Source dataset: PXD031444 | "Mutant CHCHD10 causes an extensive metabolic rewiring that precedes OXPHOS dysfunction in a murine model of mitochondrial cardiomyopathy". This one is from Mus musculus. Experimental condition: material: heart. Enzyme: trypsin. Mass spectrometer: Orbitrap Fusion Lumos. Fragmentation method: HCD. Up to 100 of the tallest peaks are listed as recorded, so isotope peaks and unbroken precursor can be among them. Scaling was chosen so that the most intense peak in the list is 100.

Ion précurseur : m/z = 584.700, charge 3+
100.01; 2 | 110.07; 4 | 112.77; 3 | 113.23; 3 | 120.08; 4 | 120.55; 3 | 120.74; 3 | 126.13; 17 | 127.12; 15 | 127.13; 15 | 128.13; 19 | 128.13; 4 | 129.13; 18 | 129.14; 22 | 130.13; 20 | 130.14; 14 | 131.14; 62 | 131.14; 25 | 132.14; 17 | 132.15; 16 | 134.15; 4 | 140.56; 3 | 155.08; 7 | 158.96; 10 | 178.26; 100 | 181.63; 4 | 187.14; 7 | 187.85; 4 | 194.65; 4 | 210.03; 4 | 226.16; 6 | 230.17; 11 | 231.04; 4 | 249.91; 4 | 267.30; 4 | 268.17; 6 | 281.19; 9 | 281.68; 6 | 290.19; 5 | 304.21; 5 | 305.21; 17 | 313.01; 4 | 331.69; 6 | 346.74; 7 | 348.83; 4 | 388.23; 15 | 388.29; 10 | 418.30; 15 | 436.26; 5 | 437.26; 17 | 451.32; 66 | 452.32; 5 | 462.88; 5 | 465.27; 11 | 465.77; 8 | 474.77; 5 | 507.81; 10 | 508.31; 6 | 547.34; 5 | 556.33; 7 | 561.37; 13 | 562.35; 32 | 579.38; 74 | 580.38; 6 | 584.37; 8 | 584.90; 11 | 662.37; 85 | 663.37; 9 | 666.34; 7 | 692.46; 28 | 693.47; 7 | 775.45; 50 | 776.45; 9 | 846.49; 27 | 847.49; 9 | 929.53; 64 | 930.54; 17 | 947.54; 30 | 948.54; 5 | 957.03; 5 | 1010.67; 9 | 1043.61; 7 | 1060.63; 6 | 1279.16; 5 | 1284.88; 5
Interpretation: [TMTpro]-LEDLATLIQK[TMTpro]
Estimated confidence: 0.99
PTMs: a TMTpro tag on the N-terminus and a TMTpro tag on K10 | Calculated mass: 1751.0690 Da | Matched intensity: 70% | Backbone bonds with an ion: 9 of 9 | Organism: Mus musculus | Neutral mass: 1751.078 Da
Fragment matches: 126.13 (reporter), 127.12 (reporter), 127.13 (reporter), 128.13 (reporter), 128.13 (reporter), 129.13 (reporter), 129.14 (reporter), 130.13 (reporter), 130.14 (reporter), 131.14 (reporter), 131.14 (reporter), 132.14 (reporter), 132.15 (reporter), 134.15 (reporter), 226.16 (y1^2+), 281.68 (y2-NH3^2+), 290.19 (y2^2+), 305.21 (whole tag), 346.74 (y3^2+), 418.30 (b1), 451.32 (y1), 452.32 (y1 M+1), 547.34 (b2), 561.37 (y2-H2O), 562.35 (y2-NH3), 579.38 (y2), 580.38 (y2 M+1), 662.37 (b3), 663.37 (b3 M+1), 692.46 (y3), 693.47 (y3 M+1), 775.45 (b4), 776.45 (b4 M+1), 846.49 (b5), 847.49 (b5 M+1), 929.53 (b6-H2O), 930.54 (b6-H2O M+1), 947.54 (b6), 948.54 (b6 M+1), 1060.63 (b7)